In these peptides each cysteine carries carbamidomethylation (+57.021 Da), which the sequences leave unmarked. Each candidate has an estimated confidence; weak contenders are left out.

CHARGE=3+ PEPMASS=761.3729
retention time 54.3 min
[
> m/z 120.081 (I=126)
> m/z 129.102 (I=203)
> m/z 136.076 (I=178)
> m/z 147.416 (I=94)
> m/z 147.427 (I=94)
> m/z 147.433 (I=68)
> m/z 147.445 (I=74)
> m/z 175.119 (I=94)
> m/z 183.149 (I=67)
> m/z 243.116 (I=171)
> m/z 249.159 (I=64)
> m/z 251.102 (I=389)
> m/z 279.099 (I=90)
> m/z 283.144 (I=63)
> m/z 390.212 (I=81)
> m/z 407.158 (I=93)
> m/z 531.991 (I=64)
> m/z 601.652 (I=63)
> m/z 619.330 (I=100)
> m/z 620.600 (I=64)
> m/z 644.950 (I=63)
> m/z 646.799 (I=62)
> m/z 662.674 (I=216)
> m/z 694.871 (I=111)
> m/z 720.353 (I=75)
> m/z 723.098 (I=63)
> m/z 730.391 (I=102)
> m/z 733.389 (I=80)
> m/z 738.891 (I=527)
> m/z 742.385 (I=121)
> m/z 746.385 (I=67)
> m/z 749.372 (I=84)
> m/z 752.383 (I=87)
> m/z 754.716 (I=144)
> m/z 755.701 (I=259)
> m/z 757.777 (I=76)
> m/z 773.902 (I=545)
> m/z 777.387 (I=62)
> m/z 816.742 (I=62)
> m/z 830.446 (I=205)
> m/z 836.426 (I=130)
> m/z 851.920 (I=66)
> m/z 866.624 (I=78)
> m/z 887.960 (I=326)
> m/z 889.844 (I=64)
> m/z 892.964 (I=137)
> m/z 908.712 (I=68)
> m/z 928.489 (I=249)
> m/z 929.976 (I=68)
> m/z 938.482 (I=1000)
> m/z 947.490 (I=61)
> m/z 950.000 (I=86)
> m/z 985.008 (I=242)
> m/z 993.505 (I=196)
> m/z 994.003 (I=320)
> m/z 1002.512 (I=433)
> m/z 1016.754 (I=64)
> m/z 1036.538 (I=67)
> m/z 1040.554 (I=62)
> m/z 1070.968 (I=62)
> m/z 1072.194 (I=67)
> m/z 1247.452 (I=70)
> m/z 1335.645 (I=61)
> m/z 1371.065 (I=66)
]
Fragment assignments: 129.10 (y1-H2O), 136.08 (immonium Y), 251.10 (a2), 279.10 (b2), 390.21 (y3), 407.16 (b3), 694.87 (y11²⁺), 755.70 (p-NH3³⁺), 773.90 (y13²⁺), 830.45 (y14²⁺), 887.96 (y15²⁺), 929.98 (y16-NH3²⁺), 938.48 (y16²⁺), 993.51 (y17-H2O²⁺), 994.00 (y17-NH3²⁺), 1002.51 (y17²⁺)
Call: DYQTDIGTTLRLDVWDGWK
ID confidence: probable, 90%
Could also be: n/a
Theoretical neutral mass: 2281.1015 Da
Precursor mass error: -2.0 ppm
Bond coverage: 7 of 18
Order not fixed by the main ion series: D1-Y2, G7-T8, T9-D16, G17-K19

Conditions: Sample details: run type: standard. Fragmentation used: HCD. Source: synthetic peptides.